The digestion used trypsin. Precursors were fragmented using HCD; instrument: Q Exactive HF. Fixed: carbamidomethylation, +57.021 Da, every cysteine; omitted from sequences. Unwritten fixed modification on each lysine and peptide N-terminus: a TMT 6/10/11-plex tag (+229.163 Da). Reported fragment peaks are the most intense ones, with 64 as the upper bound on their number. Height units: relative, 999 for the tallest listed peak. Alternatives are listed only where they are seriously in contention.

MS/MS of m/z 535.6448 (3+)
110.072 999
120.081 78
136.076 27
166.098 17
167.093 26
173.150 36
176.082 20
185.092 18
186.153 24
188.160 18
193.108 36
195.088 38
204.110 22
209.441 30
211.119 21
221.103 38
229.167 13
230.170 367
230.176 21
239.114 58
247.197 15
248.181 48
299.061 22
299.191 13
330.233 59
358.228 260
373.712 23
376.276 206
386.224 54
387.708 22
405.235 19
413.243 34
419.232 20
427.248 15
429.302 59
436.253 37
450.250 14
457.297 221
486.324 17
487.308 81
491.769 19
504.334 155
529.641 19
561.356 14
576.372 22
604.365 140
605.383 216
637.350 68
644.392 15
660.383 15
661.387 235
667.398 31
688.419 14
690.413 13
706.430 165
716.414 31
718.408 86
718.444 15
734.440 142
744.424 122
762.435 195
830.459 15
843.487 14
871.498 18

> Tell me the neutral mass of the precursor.
Applying (m/z − 1.00728) × 3 yields 1603.913 Da.

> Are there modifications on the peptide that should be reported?
No, nothing to report.

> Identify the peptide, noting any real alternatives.
QVFGTHTTQK
Posterior probability: 0.99

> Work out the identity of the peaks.
110.07,immonium H
120.08,immonium F
211.12,int(TH-CO)
221.10,int(TH-H2O)
230.17,cleaved tag
239.11,int(TH)
330.23,a(1)
358.23,b(1)
376.28,y(1)
413.24,y(5)-H2O++
429.30,a(2)
450.25,b(6)++
457.30,b(2)
486.32,y(2)-H2O
487.31,y(2)-NH3
491.77,b(7)-H2O++
504.33,y(2)
529.64,precursor-H2O+++
576.37,a(3)
604.37,b(3)
605.38,y(3)
661.39,b(4)
688.42,y(4)-H2O
706.43,y(4)
734.44,a(5)
744.42,b(5)-H2O
762.44,b(5)
843.49,y(5)

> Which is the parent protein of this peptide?
Kinesin-like protein KIF23 (KIF23, Q02241), residues 77 to 86.